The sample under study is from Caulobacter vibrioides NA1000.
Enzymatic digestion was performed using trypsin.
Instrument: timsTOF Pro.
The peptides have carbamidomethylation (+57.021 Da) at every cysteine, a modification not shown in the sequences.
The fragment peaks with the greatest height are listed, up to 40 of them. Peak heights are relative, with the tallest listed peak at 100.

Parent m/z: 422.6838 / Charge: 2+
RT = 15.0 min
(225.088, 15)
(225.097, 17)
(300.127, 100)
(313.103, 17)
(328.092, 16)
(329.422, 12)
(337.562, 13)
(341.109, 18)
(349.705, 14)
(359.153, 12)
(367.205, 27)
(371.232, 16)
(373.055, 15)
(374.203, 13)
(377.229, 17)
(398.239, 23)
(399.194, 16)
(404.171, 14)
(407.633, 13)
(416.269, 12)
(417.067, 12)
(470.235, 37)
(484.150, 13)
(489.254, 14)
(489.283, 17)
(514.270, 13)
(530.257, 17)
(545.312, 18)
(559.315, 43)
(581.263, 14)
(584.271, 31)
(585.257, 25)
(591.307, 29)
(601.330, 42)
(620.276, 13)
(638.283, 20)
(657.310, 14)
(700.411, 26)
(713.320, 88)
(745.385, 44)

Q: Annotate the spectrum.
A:
y3: 300.127
y4: 399.194
y5: 470.235
y6: 585.257
y8: 713.320
y7-18: 638.283

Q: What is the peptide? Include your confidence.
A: MGADAVSHG
Assignment confidence: very high